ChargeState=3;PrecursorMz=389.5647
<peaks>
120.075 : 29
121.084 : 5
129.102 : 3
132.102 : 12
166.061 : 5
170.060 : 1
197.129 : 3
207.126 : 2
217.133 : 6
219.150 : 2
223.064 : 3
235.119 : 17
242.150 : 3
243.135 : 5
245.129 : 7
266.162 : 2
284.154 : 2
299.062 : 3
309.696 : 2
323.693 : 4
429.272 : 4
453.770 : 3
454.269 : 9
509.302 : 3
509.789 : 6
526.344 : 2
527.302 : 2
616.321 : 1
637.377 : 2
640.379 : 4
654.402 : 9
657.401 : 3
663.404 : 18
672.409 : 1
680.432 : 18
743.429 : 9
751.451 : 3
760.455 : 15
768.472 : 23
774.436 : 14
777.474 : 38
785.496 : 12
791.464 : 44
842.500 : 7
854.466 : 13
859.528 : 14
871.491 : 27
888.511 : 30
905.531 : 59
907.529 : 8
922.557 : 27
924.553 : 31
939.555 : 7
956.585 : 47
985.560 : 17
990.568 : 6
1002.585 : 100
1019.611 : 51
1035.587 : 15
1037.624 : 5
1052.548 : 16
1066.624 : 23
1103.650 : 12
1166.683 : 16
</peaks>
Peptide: FPHKRLQQL - 99%
Formula: C54H87N17O12; Bond coverage: 6 of 8; Protein: DNA repair protein XRCC3 (XRCC3, O43542); Residues the ladder does not order: R5-Q7
Matched peaks:
132.102: y1
217.133: a2
242.150: y2-H2O
243.135: y2-NH3
245.129: b2
454.269: b7^2+
509.789: b8-NH3^2+
526.344: internal-KRLQ
640.379: y5-NH3
657.401: y5
760.455: internal-PHKRLQ
768.472: y6-NH3
785.496: y6
905.531: y7-NH3
907.529: b7
922.557: y7
1002.585: y8-NH3
1019.611: y8
1035.587: b8
1166.683: precursor

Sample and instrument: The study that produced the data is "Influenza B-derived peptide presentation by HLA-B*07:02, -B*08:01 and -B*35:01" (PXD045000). Origin (species): Homo sapiens. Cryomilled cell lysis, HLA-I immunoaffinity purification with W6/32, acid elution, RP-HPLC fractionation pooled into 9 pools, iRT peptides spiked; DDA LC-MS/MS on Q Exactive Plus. Sample conditions: strain: C1R.B*07:02; material: B-lymphoblastoid cells; genotype: transfected with HLA-B*07:02; treatment: uninfected; extract: HLA class I peptides immunopurified with W6/32 antibody; fraction: pool 4. No enzymatic digestion preceded the measurement of these peptides.